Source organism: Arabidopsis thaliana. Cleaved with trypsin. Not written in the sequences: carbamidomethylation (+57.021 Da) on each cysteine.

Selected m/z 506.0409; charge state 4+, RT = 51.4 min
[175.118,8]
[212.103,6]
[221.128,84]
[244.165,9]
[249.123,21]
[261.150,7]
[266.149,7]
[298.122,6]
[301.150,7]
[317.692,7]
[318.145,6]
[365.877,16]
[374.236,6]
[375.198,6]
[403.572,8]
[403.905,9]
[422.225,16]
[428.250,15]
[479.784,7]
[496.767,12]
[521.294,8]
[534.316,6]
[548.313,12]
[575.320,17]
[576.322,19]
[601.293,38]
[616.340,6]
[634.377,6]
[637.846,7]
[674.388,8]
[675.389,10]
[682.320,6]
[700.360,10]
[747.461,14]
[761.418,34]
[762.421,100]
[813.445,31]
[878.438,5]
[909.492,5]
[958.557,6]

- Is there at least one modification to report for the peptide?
  No, none to report.

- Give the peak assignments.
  {"175.118": "y1+ +R", "375.198": "y3+ +AE", "601.293": "y5+ +PE", "301.150": "y5++", "700.360": "y6+ +V", "813.445": "y7+ +L", "637.846": "y11++", "422.225": "b3+ +RQH", "521.294": "b4+ +V", "261.150": "b4++", "634.377": "b5+ +I", "317.692": "b5++", "747.461": "b6+ +I", "374.236": "b6++", "958.557": "b8+ +PN", "479.784": "b8++", "548.313": "b9++ +H", "365.877": "b9+++", "403.572": "b10+++ +I", "674.388": "parent+++", "403.905": "b10+++ iso1"}

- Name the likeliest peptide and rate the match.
  RQHVIIPNHILVPEAER (almost certain, 99%)